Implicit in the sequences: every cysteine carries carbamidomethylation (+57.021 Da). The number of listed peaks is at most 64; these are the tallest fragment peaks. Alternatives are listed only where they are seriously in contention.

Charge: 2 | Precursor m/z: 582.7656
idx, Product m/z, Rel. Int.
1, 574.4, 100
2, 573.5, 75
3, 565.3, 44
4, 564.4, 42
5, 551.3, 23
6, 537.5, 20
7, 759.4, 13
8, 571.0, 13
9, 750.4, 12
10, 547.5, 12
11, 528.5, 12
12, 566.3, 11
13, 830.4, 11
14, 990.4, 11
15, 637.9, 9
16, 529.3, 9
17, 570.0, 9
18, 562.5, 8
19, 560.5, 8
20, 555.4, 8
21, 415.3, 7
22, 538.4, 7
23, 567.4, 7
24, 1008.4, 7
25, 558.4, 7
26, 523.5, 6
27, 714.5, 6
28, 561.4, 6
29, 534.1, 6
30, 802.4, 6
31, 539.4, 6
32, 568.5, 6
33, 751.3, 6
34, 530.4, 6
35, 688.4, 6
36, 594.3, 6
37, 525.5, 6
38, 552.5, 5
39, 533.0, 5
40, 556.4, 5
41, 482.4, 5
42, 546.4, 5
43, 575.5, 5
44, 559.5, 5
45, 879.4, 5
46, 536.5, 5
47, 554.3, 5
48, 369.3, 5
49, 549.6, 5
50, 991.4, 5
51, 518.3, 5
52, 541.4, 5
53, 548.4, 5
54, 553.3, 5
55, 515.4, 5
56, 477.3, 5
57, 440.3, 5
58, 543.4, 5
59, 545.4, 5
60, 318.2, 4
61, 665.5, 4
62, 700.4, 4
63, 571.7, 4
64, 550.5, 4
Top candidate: REECLAACR
Reliability: very high
Mass error: -0.8 ppm; Intensity explained: 23%; Backbone bonds with an ion: 6 of 8; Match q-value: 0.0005; Organism: Magallana gigas; Residues whose order the peaks leave open: R1-E2, C4-L5
Ion assignments: 318.2 (y2-NH3), 415.3 (b3), 477.3 (y4), 573.5 (precursor-H2O++), 688.4 (b5), 750.4 (y6), 751.3 (y6 13C), 759.4 (b6), 802.4 (a7), 830.4 (b7), 879.4 (y7), 990.4 (b8)

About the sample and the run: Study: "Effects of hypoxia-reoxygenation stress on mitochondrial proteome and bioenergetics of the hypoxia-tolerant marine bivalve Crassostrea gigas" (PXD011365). Species: Magallana gigas. Protein digestion was performed with trypsin. The fragment scans are low resolution (about ±0.5 m/z).